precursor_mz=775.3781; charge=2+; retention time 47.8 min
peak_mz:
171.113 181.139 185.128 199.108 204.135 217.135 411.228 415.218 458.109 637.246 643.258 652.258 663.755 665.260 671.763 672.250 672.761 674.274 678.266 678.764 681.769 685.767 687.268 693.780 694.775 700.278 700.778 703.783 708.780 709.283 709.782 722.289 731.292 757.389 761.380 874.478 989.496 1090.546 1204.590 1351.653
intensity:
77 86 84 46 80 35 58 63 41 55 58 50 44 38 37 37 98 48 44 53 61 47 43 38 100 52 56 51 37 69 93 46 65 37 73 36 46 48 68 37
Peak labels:
- 204.14: y2
- 761.38: y8
- 874.48: y9
- 989.50: y10
- 1090.55: y11
- 1204.59: y12
- 1351.65: y13
- 199.11: b2
- 171.11: a2
Proposed sequence: TPFNTDLGENSGIGK
Probability: 0.99
Modifications: none
Monoisotopic mass: 1548.7420 Da
Precursor error: -0.2 ppm
Intensity explained: 23%
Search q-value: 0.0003
Taxon: Homo sapiens
Precursor neutral mass: 1548.742 Da

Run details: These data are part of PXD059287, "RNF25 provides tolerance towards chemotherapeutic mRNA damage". Taxonomy: Homo sapiens. Sample conditions: strain: HAP1; material: cells; dose: 5 µM; time: 4 hours; extract: diGly (ubiquitin remnant) peptide enrichment. Peptides were produced with trypsin as the protease. Instrument and fragmentation method: Q Exactive Plus, HCD.